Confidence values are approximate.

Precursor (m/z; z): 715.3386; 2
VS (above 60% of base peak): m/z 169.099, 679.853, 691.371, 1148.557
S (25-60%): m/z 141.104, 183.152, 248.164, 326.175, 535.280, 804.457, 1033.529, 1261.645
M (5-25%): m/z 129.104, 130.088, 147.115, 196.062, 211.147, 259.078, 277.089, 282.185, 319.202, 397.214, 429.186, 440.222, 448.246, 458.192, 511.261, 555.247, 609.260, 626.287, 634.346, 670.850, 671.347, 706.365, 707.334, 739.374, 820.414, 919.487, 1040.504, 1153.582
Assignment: EM[Oxidation]LGYLSSDEAAK, 0.90
Elemental formula: C60H96N14O24S
Calculated mass: 1428.6443 Da
Mass error: +12.9 ppm
Bond coverage: 5 of 12
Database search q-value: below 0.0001
From protein: Quaternary amine transport ATP-binding protein (KII88_02830, A0AB35FY02)
Residues: 315-327
Organism: Leuconostoc gelidum
Measured neutral mass: 1428.663 Da
Assigned peaks:
* 129.10 = y1-H2O
* 130.09 = y1-NH3
* 147.12 = y1
* 259.08 = b2-H2O
* 277.09 = b2
* 326.18 = b3-CH4SO
* 429.19 = b4-H2O
* 707.33 = y7
* 820.41 = y8
* 1040.50 = y10
* 1153.58 = y11
Another precursor seems to contribute: APLDNDIGVSEATK [z=2] - b2 169.10, y2 248.16, b3 282.19, y3 319.20, b4 397.21, y4 448.25, b5 511.26, y5 535.28, b6 626.29, y6 634.35, y7 691.37, b7 739.37, y8 804.46, y9 919.49, y10 1033.53, y11 1148.56, y12 1261.65

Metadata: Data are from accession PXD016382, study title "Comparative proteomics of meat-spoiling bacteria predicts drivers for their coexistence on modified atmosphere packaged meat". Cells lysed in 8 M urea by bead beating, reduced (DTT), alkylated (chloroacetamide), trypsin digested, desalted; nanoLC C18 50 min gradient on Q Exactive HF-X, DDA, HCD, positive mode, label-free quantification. Sample conditions: material: bacterial cells; medium: meat simulation medium; time: exponential growth phase. Enzyme: trypsin. The spectra come from Q Exactive HF-X, and fragmentation was by HCD.